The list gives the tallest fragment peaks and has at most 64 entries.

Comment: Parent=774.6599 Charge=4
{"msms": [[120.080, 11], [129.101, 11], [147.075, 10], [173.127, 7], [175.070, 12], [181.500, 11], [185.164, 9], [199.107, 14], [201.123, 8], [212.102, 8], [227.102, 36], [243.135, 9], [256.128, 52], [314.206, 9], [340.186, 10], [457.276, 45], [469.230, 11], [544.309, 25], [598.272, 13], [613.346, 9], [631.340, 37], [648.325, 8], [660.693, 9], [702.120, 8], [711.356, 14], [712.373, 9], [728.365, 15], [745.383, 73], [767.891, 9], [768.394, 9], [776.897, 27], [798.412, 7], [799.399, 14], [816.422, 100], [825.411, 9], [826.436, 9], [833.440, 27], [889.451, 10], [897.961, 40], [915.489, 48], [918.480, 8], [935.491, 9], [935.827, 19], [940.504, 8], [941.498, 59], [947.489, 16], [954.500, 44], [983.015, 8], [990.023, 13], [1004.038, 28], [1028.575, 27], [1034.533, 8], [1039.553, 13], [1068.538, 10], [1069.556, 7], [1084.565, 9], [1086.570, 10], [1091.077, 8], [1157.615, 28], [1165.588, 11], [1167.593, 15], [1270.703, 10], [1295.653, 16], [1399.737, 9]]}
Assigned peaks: 457.276 is y4, 544.309 is y5 +S, 631.340 is y6 +S, 745.383 is y7 +N, 816.422 is y8 +A, 915.489 is y9 +V, 1028.575 is y10 +I, 1157.615 is y11 +E, 1270.703 is y12 +I, 1399.737 is y13 +E, 935.491 is y17++, 941.498 is y25+++, 175.070 is b2 +SS, 1034.533 is b18++, 1091.077 is b19++ +I, 129.101 is y1-H2O, 728.365 is y7-NH3, 798.412 is y8-H2O, 799.399 is y8-NH3, 256.128 is b3-H2O, 147.075 is a2, 199.107 is internal PE-CO, 212.102 is internal PN, 227.102 is internal PE, 243.135 is internal EI, 340.186 is internal PEI, 469.230 is internal PEIE, 598.272 is internal PEIEE, 711.356 is internal PEIEEL
Putative IDs:
1) SSVPEIEELNKDVQKEIEIVANSSPNVK (confidence 90%)
Modifications: none; Molecular formula: C133H223N35O49; Error: +2.3 ppm; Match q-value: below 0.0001

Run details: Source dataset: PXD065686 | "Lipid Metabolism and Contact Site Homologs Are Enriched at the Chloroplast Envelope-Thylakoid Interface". Biological source: Lathyrus oleraceus. Experimental condition: material: chloroplast membrane fraction; extract: sucrose gradient membrane fraction, in-gel tryptic digest. The enzyme used for digestion was trypsin. Mass spectrometer used: Orbitrap Eclipse.